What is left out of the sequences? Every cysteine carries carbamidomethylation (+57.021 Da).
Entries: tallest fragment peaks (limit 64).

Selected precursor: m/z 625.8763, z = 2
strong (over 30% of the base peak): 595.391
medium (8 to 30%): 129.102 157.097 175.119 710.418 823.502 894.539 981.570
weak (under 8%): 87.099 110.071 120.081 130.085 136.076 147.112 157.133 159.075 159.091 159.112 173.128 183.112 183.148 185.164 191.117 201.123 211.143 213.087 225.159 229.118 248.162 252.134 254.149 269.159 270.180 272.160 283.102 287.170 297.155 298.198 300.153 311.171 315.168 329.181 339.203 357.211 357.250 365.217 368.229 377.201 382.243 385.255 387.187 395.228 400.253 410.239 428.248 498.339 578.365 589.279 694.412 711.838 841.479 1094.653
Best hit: GVLSAIDPLPLR
Match confidence: 99%
PTMs: none
Formula: C57H99N15O16
Calculated monoisotopic mass: 1249.7394 Da
Share of listed intensity explained: 81%
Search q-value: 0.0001
Neutral mass: 1249.738 Da
Stretches of unproven order: G1-V2, P10-L11
Ions assigned: 129.10: a2, 157.10: b2, 159.08: internal-SA, 173.13: internal-LS-CO, 175.12: y1, 183.11: internal-LS-H2O, 183.15: internal-PL-CO, 201.12: internal-LS, 211.14: internal-PL, 213.09: internal-DP, 229.12: internal-ID, 254.15: internal-LSA-H2O, 270.18: b3, 272.16: internal-LSA, 300.15: internal-AID, 339.20: b4-H2O, 357.21: b4, 368.23: y3-NH3, 385.26: y3, 387.19: internal-SAID, 400.25: a5, 410.24: b5-H2O, 428.25: b5, 498.34: y4, 578.37: y5-NH3, 595.39: y5, 710.42: y6, 823.50: y7, 894.54: y8, 981.57: y9, 1094.65: y10

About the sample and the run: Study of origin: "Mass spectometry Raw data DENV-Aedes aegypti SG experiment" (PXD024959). Species listed for the study: Aedes aegypti and Dengue virus. For digestion, trypsin was used.